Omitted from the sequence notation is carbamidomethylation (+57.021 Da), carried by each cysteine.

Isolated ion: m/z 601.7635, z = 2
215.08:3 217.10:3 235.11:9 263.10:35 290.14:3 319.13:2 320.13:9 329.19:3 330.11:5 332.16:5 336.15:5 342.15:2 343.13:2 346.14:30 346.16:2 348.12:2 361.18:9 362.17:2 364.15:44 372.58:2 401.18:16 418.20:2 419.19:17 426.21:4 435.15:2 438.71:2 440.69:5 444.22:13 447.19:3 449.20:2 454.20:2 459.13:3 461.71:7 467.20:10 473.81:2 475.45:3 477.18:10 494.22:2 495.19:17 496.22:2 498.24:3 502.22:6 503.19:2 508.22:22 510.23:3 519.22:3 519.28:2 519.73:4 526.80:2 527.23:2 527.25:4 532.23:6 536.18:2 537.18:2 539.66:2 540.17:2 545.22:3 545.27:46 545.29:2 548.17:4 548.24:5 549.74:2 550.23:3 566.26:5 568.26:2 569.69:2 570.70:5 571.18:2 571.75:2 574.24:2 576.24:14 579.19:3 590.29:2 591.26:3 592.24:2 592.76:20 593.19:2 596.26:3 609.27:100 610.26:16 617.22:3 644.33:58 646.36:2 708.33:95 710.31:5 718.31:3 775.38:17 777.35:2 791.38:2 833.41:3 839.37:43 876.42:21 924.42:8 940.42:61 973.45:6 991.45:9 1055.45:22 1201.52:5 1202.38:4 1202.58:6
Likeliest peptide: FDTMVTM(ox)ADR
Conf.: secure
Competing matches: nothing close
Error: +1.4 ppm
Explained intensity: 76%
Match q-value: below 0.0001
Precursor neutral mass: 1201.512 Da
Peak labels: 609.27 -> y5; 708.33 -> y6; 940.42 -> y8; 644.33 -> y6-CH4SO; 545.27 -> y5-CH4SO; 364.15 -> b3; 839.37 -> y7; 263.10 -> b2; 346.14 -> b3-H2O; 1055.45 -> y9; 508.22 -> y4; 876.42 -> y8-CH4SO; 592.76 -> p-H2O++; 775.38 -> y7-CH4SO; 419.19 -> internal VTM(ox)A; 495.19 -> b4; 444.22 -> y4-CH4SO; 477.18 -> b4-H2O; 467.20 -> a4; 991.45 -> y9-CH4SO; 235.11 -> a2; 361.18 -> y3; 320.13 -> internal TM(ox)A; 461.71 -> y8-H2O++; 332.16 -> internal TMV; 336.15 -> a3; 447.19 -> internal DTMV; 519.22 -> y9-H2O++; 591.26 -> y5-H2O; 290.14 -> y2; 346.16 -> y6-NH3++; 435.15 -> internal TM(ox)AD; 592.24 -> y5-NH3

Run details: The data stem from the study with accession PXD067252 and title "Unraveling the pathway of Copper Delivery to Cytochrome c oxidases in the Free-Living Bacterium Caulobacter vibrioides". Sample origin: Caulobacter vibrioides NA1000. The sample: strain: NA1000; material: whole cells. Enzyme: trypsin. The measurements were made on timsTOF Pro.